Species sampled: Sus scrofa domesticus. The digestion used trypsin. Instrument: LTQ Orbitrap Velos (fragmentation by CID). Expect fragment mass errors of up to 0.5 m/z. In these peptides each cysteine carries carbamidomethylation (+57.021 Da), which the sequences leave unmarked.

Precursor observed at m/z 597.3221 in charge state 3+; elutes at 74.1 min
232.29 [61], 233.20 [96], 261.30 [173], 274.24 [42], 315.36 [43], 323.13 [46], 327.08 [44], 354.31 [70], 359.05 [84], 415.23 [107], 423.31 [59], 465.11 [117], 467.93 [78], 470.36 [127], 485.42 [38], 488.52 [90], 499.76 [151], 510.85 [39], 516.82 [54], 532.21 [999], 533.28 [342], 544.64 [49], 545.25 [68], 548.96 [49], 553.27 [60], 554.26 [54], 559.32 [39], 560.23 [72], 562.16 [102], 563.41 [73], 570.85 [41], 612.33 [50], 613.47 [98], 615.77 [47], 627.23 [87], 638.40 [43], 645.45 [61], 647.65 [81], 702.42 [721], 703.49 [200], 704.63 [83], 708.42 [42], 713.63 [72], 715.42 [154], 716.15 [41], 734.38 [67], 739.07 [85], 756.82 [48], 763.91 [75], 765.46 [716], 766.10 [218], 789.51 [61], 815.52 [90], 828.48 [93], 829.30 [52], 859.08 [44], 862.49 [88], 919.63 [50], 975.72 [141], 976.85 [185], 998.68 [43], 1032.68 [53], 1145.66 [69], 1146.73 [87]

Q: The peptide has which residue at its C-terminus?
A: Arginine (R).

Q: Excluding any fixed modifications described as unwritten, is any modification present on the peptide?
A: Yes, the peptide carries oxidation on M15.

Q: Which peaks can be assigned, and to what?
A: 532.21 (y4), 645.45 (y5 +L), 702.42 (y6 +G), 815.52 (y7 +L), 465.11 (y8^2 +I), 765.46 (y14^2), 261.30 (b2 +FL), 560.23 (b5 +PDS), 734.38 (b7 +SS), 862.49 (b8 +Q), 975.72 (b9 +I), 488.52 (b9^2), 1145.66 (b11 +LG), 233.20 (a2), 533.28 (y4+i), 703.49 (y6+i)

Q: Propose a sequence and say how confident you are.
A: FLPDSSSQILGLPLM[+15.9949]R [0.99]

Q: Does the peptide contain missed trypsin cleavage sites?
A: No.

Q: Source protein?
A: Polycystin family receptor for egg jelly (A0A8D0Z542), residues 1783 to 1798; it is shared, with other genes numbering 8.

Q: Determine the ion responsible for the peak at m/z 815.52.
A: The annotation at m/z 815.52 is y7, which stands for the last 7 residues (LGLPLMR), charge 1+.

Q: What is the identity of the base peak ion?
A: The peak at m/z 532.21 is the ion y4, which here means the last 4 residues (PLMR), charge 1+.